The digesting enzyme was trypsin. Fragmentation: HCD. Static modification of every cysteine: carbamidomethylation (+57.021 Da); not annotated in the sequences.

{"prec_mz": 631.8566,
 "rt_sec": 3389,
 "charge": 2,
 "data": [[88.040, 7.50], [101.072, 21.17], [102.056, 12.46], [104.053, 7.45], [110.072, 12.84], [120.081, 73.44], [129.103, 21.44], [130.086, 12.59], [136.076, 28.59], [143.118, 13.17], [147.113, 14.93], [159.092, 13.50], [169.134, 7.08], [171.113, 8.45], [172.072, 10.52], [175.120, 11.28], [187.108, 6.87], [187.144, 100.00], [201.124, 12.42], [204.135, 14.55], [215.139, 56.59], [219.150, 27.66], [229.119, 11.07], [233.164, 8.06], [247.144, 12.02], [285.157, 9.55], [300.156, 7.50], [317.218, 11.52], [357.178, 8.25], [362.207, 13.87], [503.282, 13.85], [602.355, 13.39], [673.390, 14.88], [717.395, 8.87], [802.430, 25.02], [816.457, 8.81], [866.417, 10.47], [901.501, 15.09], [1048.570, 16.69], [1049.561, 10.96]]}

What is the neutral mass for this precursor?
Taking the proton mass 1.00728 off the m/z and then multiplying by 2 gives 1261.699 Da.

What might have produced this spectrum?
{"TLFVEAVGEIGK": "99%"}

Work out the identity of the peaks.
ion	m/z
imm E	102.056
imm F	120.081
y1-H2O	129.103
y1-NH3	130.086
AV-CO internal	143.118
y1	147.113
AV internal	171.113
y2-NH3	187.108
a2	187.144
VE-CO internal	201.124
y2	204.135
b2	215.139
FV-CO internal	219.150
VE internal	229.119
FV internal	247.144
VEA internal	300.156
y3	317.218
EAVG internal	357.178
b3	362.207
y5	503.282
y6	602.355
y7	673.390
y8	802.430
y9	901.501
y10	1048.570